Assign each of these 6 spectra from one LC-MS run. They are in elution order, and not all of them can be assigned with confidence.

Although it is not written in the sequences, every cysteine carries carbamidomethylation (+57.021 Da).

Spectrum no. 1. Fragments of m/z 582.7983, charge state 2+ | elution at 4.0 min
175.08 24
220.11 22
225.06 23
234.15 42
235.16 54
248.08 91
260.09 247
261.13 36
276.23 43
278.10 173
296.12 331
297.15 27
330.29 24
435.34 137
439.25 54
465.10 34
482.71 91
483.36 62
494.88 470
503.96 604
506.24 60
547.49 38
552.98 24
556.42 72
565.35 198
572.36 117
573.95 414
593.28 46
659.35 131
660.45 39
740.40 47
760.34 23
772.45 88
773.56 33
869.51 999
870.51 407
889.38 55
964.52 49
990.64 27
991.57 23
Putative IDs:
- ASHPLSPYHR	high, 99%
Formula: C52H77N17O14
Cleavages seen: 7 of 9
Protein's organism: Trypanosoma brucei
Observed mass: 1163.582 Da
Assignments:
  175.08 y1+
  572.36 y4+
  659.35 y5+
  330.29 y5++
  772.45 y6+
  869.51 y7+
  435.34 y7++
  503.96 y8++
  547.49 y9++
  296.12 b3+
  506.24 b5+
  593.28 b6+
  990.64 b9+
  494.88 y8-H2O++
  278.10 b3-H2O+
  565.35 a6+
  573.95 precursor-H2O++
  660.45 y5+ 13C
  773.56 y6+ 13C
  870.51 y7+ 13C

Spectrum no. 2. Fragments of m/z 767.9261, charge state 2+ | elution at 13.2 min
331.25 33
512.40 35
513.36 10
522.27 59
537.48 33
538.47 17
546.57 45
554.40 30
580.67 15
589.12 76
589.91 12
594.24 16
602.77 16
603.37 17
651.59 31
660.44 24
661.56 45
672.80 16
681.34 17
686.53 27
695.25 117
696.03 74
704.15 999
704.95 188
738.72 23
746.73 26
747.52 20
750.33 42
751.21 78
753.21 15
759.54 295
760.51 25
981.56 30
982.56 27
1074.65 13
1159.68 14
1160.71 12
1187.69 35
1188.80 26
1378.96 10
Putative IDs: not identified
Observed mass: 1533.838 Da

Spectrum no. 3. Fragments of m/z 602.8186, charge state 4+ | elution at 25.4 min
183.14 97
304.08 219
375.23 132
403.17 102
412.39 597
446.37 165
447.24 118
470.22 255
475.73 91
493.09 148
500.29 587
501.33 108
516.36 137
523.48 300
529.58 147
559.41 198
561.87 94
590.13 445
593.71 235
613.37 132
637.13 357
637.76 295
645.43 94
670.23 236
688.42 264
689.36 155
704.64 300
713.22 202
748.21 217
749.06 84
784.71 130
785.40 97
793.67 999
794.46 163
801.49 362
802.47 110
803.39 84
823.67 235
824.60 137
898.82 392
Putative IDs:
- SVALHHHDLLSGASCPILPQQK	fairly high, 90%
Formula: C105H170N32O31S
Cleavages seen: 7 of 21
Protein's organism: Trypanosoma brucei
Observed mass: 2407.245 Da
Assignments:
  403.17 y3+
  500.29 y4+
  613.37 y5+
  823.67 y7+
  412.39 y7++
  645.43 b6+
  670.23 b13++
  713.22 b14++
  793.67 b15++
  529.58 b15+++
  898.82 b17++
  637.13 b18+++
  704.64 b14-H2O++
  501.33 y4+ 13C
  824.60 y7+ 13C

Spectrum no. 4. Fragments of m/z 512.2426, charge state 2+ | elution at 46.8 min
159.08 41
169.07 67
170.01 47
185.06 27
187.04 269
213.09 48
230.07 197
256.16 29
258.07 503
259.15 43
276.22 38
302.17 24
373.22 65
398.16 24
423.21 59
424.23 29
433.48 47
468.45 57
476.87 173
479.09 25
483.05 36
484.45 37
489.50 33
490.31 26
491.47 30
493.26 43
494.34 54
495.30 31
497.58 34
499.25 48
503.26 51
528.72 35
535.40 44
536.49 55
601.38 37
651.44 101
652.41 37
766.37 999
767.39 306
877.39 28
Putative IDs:
- AWDDLFEK	high, 99%
Formula: C48H66N10O15
Cleavages seen: 7 of 7
Protein's organism: Trypanosoma brucei
Observed mass: 1022.471 Da
Assignments:
  276.22 y2+
  423.21 y3+
  536.49 y4+
  651.44 y5+
  766.37 y6+
  476.87 y7++
  258.07 b2+
  373.22 b3+
  601.38 b5+
  877.39 b7+
  230.07 a2+
  159.08 immonium W
  652.41 y5+ 13C
  767.39 y6+ 13C

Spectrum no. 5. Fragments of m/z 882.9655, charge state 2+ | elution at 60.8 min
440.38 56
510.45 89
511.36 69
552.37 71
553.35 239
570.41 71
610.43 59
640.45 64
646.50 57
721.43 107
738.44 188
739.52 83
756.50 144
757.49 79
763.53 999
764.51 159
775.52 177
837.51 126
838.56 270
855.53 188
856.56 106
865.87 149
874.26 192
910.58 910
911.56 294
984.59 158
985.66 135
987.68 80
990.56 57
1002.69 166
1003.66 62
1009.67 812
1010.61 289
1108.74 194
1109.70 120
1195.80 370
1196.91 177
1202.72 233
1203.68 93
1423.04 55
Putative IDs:
- QDVNLSVVFPGVYATR	fairly high, 90%
Formula: C80H125N21O24
Cleavages seen: 7 of 15
Protein's organism: Trypanosoma brucei
Observed mass: 1763.916 Da
Assignments:
  510.45 y4+
  763.53 y7+
  910.58 y8+
  1009.67 y9+
  1108.74 y10+
  1195.80 y11+
  1423.04 y13+
  570.41 b5+
  756.50 b7+
  855.53 b8+
  1002.69 b9+
  440.38 b4-NH3+
  552.37 b5-H2O+
  553.35 b5-NH3+
  640.45 b6-NH3+
  738.44 b7-H2O+
  837.51 b8-H2O+
  838.56 b8-NH3+
  984.59 b9-H2O+
  874.26 precursor-H2O++
  757.49 b7+ 13C
  764.51 y7+ 13C
  856.56 b8+ 13C
  911.56 y8+ 13C
  1003.66 b9+ 13C
  1010.61 y9+ 13C
  1109.70 y10+ 13C
  1196.91 y11+ 13C

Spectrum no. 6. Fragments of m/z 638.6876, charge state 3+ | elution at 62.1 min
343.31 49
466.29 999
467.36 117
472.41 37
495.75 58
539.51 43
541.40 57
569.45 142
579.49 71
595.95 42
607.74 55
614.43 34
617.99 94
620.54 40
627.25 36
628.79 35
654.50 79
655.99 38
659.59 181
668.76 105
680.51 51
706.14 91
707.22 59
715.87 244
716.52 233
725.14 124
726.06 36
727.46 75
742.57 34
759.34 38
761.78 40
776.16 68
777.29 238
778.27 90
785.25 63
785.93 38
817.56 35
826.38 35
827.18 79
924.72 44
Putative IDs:
- TTIQLGYFPNVTLPPPR	fairly high, 90%
Formula: C90H140N22O24
Cleavages seen: 6 of 16
Protein's organism: Trypanosoma brucei
Observed mass: 1913.041 Da
Assignments:
  466.29 y4+
  579.49 y5+
  680.51 y6+
  569.45 y10++
  614.43 b6+
  777.29 b7+
  924.72 b8+
  617.99 b11++
  668.76 b12++
  725.14 b13++
  659.59 b12-H2O++
  715.87 b13-H2O++
  467.36 y4+ 13C
  778.27 b7+ 13C

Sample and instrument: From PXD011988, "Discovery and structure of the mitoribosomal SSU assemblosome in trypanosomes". The sample under study is from Trypanosoma brucei brucei TREU927. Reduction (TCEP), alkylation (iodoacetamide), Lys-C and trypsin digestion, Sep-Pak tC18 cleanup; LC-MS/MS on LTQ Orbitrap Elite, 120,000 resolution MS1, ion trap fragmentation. Sample conditions: strain: TREU927; material: affinity-purified mitoribosomal small subunit assembly intermediate. Digestion was done with trypsin. Data were collected on LTQ Orbitrap Elite. Fragment masses are of low resolution, good to about 0.5 m/z.